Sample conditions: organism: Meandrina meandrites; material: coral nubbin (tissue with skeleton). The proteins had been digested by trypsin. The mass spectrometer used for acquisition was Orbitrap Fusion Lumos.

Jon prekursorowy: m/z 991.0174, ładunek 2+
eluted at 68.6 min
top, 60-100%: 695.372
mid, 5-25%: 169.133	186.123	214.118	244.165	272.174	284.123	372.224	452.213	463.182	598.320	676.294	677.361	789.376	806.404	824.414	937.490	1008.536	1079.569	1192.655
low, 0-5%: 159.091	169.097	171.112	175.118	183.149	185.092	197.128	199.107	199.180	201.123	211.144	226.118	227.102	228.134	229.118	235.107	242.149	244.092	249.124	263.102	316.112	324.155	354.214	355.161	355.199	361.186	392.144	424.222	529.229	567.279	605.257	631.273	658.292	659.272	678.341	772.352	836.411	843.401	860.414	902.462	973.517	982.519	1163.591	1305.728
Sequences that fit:
1. NVFDEAILAALEPPEQPK (0.99)
PTMs: none; Theoretical neutral mass: 1980.0204 Da; Explained intensity: 75%
Ions assigned: 244.165 (y2+), 372.224 (y3+), 598.320 (y5+), 695.372 (y6+), 824.414 (y7+), 937.490 (y8+), 1008.536 (y9+), 1079.569 (y10+), 1192.655 (y11+), 1305.728 (y12+), 214.118 (b2+), 361.186 (b3+), 605.257 (b5+), 676.294 (b6+), 789.376 (b7+), 902.462 (b8+), 354.214 (y3-H2O+), 355.199 (y3-NH3+), 677.361 (y6-H2O+), 678.341 (y6-NH3+), 806.404 (y7-H2O+), 659.272 (b6-NH3+), 772.352 (b7-NH3+), 186.123 (a2+), 199.107 (internal EP-CO), 226.118 (internal QP), 227.102 (internal EP), 235.107 (internal FD-CO), 263.102 (internal FD), 316.112 (internal DEA), 324.155 (internal EPP), 355.161 (internal PEQ), 392.144 (internal FDE), 452.213 (internal PPEQ), 463.182 (internal FDEA)